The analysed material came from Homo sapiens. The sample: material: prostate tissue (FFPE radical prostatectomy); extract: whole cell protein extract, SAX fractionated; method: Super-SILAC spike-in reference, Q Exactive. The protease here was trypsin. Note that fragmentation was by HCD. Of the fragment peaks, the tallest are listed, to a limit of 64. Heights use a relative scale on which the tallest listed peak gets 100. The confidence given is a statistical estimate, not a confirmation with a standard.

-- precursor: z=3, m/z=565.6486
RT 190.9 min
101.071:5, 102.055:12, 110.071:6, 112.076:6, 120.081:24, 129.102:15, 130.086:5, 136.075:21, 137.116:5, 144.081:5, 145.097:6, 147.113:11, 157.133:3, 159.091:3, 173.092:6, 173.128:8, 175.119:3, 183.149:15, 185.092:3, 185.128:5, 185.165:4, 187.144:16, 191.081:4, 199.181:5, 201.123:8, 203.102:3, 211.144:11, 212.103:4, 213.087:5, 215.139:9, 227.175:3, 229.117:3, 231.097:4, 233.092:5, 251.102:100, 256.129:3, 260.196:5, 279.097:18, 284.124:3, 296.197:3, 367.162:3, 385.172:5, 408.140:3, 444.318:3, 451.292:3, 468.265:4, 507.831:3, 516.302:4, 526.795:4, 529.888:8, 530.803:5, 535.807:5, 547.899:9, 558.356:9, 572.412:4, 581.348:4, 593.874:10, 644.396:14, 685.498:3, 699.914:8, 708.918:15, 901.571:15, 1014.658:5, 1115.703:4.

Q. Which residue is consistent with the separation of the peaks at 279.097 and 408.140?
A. A residue mass of 129.043, that of glutamate (E), matches the observed gap of 129.043.

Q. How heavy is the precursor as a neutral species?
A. In daltons, 1693.924, from (m/z − 1.00728) × 3.

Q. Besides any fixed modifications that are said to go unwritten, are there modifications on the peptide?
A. No, none.

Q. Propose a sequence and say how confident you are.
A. {"DYETATLSEIKALLK": 0.99}

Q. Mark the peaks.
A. 251.102 (a2); 136.075 (immonium Y); 279.097 (b2); 187.144 (y3++); 129.102 (y1-H2O); 901.571 (y8); 708.918 (y13++); 644.396 (y12++); 102.055 (immonium E); 147.113 (y1); 593.874 (y11++); 558.356 (y10++); 215.139 (int TL); 699.914 (y13-H2O++); 201.123 (int LS); 173.128 (int LS-CO); 145.097 (int TA-CO); 173.092 (int TA); 130.086 (y1-NH3); 199.181 (int LL-CO); 260.196 (y2); 213.087 (int ET-H2O); 1014.658 (y9); 185.128 (int AL); 1115.703 (y10); 231.097 (int ET); 572.412 (y5); 444.318 (y4); 451.292 (y8++); 408.140 (b3); 507.831 (y9++); 157.133 (int AL-CO); 685.498 (y6); 227.175 (int LL); 203.102 (int ET-CO)

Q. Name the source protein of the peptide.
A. Alpha-actinin-1 (ACTN1, P12814), residues 421 to 435.

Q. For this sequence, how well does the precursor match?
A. Calc. m/z 565.6452, error +6.0 ppm.

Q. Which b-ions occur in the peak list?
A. b2 and b3.

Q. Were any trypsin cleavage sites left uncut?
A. Total missed: 1 (after K11).